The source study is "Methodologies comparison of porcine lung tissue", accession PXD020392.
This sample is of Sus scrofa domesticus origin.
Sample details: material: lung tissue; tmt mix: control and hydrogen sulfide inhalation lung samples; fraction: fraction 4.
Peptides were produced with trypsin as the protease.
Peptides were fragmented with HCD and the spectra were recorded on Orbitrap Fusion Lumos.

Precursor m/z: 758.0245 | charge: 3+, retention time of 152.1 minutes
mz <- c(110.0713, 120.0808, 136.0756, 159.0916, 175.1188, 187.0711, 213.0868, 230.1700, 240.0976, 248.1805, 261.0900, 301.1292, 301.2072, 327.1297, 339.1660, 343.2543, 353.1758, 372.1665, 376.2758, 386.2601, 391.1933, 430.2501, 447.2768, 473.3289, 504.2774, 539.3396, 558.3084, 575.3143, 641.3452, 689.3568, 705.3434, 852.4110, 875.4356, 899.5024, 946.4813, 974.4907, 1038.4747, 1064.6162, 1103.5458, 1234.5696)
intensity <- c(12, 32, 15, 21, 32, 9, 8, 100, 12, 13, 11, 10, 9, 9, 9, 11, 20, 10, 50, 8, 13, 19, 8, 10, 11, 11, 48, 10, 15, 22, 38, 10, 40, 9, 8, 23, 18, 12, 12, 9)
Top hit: [+229.1629]-AEQM[+15.9949]FGEMEVWNAISER (prob. 99%)
Mods: a TMT 6/10/11-plex tag on the N-terminus and oxidation on M4 | Elemental formula: C95[13C]4H151N24[15N]O32S2 | Mass error: +0.6 ppm | Intensity explained: 66% | Bond coverage: 13 of 16 | Precursor neutral mass: 2271.052 Da | Residues whose order the peaks leave open: G6-E7, E9-V10, S15-E16
Explained peaks: 120.08 (imm(F)), 159.09 (imm(W)), 175.12 (y1), 187.07 (internal-GE), 230.17 (intact tag), 261.09 (internal-EM), 301.13 (internal-WN), 301.21 (b1), 372.17 (internal-WNA), 391.19 (y3), 430.25 (b2), 504.28 (y4), 558.31 (b3), 575.31 (y5), 641.35 (b4-CH4SO), 689.36 (y6), 705.34 (b4), 852.41 (b5), 875.44 (y7), 1038.47 (b7), 1103.55 (y9)